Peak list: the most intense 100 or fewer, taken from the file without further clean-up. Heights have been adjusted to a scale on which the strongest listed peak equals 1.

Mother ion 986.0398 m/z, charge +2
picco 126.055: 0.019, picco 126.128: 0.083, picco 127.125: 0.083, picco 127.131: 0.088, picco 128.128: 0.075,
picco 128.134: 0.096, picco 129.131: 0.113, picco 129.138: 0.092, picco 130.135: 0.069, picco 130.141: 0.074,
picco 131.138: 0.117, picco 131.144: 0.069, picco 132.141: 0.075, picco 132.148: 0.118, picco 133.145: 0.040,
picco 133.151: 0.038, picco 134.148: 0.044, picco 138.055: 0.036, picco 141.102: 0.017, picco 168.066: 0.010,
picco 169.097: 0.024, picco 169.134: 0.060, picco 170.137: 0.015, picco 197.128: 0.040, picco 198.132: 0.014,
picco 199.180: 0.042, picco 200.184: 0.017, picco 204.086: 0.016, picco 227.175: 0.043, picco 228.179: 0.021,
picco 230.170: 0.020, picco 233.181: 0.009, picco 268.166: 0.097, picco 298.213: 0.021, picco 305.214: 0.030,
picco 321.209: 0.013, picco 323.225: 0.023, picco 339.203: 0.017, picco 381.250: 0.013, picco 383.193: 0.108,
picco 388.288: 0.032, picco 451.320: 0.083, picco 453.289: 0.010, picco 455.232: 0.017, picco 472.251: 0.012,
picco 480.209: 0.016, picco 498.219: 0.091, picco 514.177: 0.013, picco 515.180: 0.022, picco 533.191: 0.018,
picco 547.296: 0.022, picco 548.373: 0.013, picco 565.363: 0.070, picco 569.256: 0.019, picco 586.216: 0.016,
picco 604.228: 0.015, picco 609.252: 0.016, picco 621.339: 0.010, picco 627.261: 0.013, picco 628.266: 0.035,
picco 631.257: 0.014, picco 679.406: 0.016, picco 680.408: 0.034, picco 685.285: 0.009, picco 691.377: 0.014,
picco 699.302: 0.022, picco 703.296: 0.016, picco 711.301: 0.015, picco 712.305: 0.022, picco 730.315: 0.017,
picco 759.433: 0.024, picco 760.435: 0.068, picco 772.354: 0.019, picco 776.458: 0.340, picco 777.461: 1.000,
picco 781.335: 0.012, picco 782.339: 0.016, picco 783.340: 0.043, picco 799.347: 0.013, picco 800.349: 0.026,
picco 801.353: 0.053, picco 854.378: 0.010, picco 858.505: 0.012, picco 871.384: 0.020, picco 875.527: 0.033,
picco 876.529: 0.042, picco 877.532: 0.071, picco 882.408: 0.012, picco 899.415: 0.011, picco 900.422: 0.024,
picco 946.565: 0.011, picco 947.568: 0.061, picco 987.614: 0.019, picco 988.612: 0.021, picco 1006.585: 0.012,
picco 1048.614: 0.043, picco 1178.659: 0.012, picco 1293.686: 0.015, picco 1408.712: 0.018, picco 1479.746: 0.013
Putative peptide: LIAPVADDETAVPNNK[TMTpro], very high
Mods: a TMTpro tag on K16 | Elemental formula: C80[13C]7H144N20[15N]2O29 | Theoretical neutral mass: 1970.0645 Da | Precursor mass error: +0.3 ppm | Share of listed intensity explained: 47% | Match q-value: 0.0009 | Protein match: L-lactate dehydrogenase B chain (Ldhb, P42123) | Species: Rattus norvegicus | Observed mass: 1970.065 Da | Residues the ladder does not order: P4-T10
Peak assignments:
ion	m/z
tag reporter	126.128
tag reporter	127.125
tag reporter	127.131
tag reporter	128.128
tag reporter	128.134
tag reporter	129.131
tag reporter	129.138
tag reporter	130.135
tag reporter	130.141
tag reporter	131.138
tag reporter	131.144
tag reporter	132.141
tag reporter	132.148
tag reporter	133.145
tag reporter	133.151
tag reporter	134.148
a2	199.180
b2	227.175
APV internal	268.166
b3	298.213
whole tag	305.214
APVA internal	339.203
IAPV internal	381.250
PVAD internal	383.193
y1	451.320
PVADD internal	498.219
PVADDE internal	627.261
y3	679.406
y4-NH3	759.433
y4	776.458
y5-NH3	858.505
y5	875.527
y6	946.565

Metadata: organism=Rattus norvegicus. Experimental condition: material: hippocampus; time: young adult (8 weeks old at start); tmt mix: ethanol gavage and water gavage rats; fraction: 15. enzyme=trypsin. Measurements were performed with Q Exactive HF as the instrument.